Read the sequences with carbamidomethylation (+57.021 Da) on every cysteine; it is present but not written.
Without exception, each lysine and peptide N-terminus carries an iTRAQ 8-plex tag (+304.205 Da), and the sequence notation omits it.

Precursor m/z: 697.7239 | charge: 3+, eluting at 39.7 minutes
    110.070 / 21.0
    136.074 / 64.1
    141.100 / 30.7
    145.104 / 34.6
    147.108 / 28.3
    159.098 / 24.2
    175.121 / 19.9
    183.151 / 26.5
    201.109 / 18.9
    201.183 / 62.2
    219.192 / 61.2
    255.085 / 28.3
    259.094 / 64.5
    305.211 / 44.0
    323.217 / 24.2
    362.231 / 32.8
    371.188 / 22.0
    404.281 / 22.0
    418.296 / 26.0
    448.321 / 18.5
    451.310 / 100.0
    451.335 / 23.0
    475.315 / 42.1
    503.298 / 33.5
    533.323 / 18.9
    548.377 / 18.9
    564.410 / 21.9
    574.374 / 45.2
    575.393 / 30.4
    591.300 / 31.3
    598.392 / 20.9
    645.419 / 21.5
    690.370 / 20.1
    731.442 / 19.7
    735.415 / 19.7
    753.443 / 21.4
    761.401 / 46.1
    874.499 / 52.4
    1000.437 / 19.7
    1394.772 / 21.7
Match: NGDVALFFGLSGTGK [fairly confident]
Mods: only the fixed ones
Monoisotopic mass: 2090.1622 Da
Precursor mass error: -5.9 ppm
Share of listed intensity explained: 26%
Cleavages seen: 6 of 14
Neutral mass: 2090.150 Da
Ions assigned:
    110.070 / 21.0 (none)
    136.074 / 64.1 (none)
    141.100 / 30.7 (none)
    145.104 / 34.6 (none)
    147.108 / 28.3 (none)
    159.098 / 24.2 (none)
    175.121 / 19.9 (none)
    183.151 / 26.5 (none)
    201.109 / 18.9 (none)
    201.183 / 62.2 (none)
    219.192 / 61.2 (none)
    255.085 / 28.3 (none)
    259.094 / 64.5 (none)
    305.211 / 44.0 (intact tag)
    323.217 / 24.2 (none)
    362.231 / 32.8 (none)
    371.188 / 22.0 (none)
    404.281 / 22.0 (none)
    418.296 / 26.0 (none)
    448.321 / 18.5 (none)
    451.310 / 100.0 (y1)
    451.335 / 23.0 (none)
    475.315 / 42.1 (none)
    503.298 / 33.5 (none)
    533.323 / 18.9 (none)
    548.377 / 18.9 (none)
    564.410 / 21.9 (none)
    574.374 / 45.2 (none)
    575.393 / 30.4 (none)
    591.300 / 31.3 (b3)
    598.392 / 20.9 (none)
    645.419 / 21.5 (none)
    690.370 / 20.1 (b4)
    731.442 / 19.7 (none)
    735.415 / 19.7 (y5-H2O)
    753.443 / 21.4 (y5)
    761.401 / 46.1 (b5)
    874.499 / 52.4 (b6)
    1000.437 / 19.7 (none)
    1394.772 / 21.7 (none)

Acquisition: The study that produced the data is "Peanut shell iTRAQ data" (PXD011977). Organism: Arachis hypogaea. Sample details: run type: fraction series; material: shell; extract: high-pH reversed-phase peptide fraction; itraq channels: mixed treatment conditions. Proteins were cut into peptides with trypsin. The measurements were made on TripleTOF 5600.